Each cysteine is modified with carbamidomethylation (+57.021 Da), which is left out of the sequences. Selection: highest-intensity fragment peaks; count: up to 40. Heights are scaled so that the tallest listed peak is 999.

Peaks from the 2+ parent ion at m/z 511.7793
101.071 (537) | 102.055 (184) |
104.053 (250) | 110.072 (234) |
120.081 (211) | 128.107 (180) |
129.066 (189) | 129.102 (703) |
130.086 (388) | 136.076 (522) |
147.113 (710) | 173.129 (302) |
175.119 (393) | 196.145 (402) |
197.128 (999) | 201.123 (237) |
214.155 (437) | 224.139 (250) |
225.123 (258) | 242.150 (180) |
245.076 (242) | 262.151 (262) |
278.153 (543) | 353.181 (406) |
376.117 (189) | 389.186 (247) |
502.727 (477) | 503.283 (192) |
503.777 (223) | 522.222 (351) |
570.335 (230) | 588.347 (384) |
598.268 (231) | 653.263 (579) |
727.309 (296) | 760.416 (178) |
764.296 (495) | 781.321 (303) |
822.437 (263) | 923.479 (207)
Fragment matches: 101.071 Imm-Q; 102.055 Imm-E; 129.102 y1-H2O; 130.086 y1-NH3; 136.076 Imm-Y; 147.113 y1; 173.129 a2; 201.123 b2; 822.437 y7; 923.479 y8
Ranked matches:
* VTYEQALAK, tentative
Neutral mass: 1021.544 Da

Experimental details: Organism: Homo sapiens. Conditions of this sample: material: brain tissue; clinical group: idiopathic Parkinson's disease. The digest was prepared with trypsin. Measured on Q Exactive HF (HCD).